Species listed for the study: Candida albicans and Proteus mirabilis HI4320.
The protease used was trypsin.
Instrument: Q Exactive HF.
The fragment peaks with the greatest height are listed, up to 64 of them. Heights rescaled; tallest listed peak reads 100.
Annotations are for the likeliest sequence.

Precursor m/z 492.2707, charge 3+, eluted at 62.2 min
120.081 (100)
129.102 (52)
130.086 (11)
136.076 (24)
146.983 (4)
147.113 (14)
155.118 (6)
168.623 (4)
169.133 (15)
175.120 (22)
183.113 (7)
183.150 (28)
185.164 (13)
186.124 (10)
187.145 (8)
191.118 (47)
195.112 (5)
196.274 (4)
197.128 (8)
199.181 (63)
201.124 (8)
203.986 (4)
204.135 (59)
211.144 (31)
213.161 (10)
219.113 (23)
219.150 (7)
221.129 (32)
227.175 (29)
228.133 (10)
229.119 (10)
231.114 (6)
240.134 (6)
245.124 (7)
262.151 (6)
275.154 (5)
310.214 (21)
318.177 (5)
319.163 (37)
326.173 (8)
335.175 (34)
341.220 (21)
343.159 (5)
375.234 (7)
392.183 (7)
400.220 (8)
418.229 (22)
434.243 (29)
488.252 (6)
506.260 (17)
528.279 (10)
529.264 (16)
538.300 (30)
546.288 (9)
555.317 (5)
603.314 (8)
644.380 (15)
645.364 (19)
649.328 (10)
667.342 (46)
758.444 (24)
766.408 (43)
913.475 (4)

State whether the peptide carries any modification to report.
No reportable modification.

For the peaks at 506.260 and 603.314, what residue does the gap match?
The difference is 97.054, which corresponds to proline (P), residue mass 97.053.

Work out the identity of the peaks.
mz,ion
120.081,immonium F
129.102,y1-H2O
130.086,y1-NH3
147.113,y1
186.124,y2-H2O
204.135,y2
221.129,a2
231.114,b2-H2O
245.124,b4-NH3(2+)
310.214,int PIV
326.173,int EPV
335.175,y3
434.243,y4
488.252,b4-H2O
506.260,b4
603.314,b5
644.380,y6

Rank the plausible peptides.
{"TFKEPVEPIVMGK": "99%"}
Looks chimeric with: AFVEYLSR [z=2] - y1 175.120, b2 219.113, y2 262.151, y3 375.234, y4 538.300, y5 667.342, y6 766.408, y7 913.475